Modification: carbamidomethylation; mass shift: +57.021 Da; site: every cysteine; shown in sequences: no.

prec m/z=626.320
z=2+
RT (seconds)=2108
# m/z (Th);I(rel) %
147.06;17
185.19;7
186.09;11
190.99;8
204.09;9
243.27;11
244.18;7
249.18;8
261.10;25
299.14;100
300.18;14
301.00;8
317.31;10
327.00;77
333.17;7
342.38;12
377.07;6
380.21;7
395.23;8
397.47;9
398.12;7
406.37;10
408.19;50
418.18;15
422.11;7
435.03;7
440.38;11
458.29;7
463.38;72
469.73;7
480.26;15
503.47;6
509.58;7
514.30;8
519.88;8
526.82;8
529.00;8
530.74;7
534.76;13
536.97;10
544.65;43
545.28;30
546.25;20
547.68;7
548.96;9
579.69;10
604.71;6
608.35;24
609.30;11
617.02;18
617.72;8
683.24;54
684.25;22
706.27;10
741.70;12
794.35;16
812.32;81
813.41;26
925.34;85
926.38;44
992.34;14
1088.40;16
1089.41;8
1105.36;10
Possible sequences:
1. YYIEHQTGLK (0.99)
PTMs: none
Formula: C58H86N14O17
Intensity explained: 61%
Backbone bonds with an ion: 8 of 9
Protein: Asp23/Gls24 family envelope stress response protein (HMPREF0389_00869, D6GQ94)
Position in protein: 93-102
Precursor neutral mass: 1250.625 Da
Order not shown by the fragments: T7-G8
Peak assignments: 147.06 = y1 | 299.14 = a2 or y3-H2O | 327.00 = b2 | 333.17 = y6-H2O 2+ | 342.38 = y6 2+ | 418.18 = y4 | 422.11 = b3-H2O | 463.38 = y8 2+ | 544.65 = y9 2+ | 546.25 = y5 | 683.24 = y6 | 684.25 = y6 isotope | 706.27 = b5 | 794.35 = y7-H2O | 812.32 = y7 | 813.41 = y7 isotope | 925.34 = y8 | 926.38 = y8 isotope | 992.34 = b8 | 1088.40 = y9 or b9-NH3 | 1105.36 = b9

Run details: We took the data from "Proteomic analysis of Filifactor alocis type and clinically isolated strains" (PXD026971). Species: Filifactor alocis. Experimental condition: material: cells; medium: fastidious anaerobe agar; time: 3 days; extract: tryptic digest (PreOmics iST). The sample was digested using trypsin. The mass spectrometer used was Orbitrap Fusion, with HCD as the fragmentation method. The fragment scans are low resolution (about ±0.5 m/z).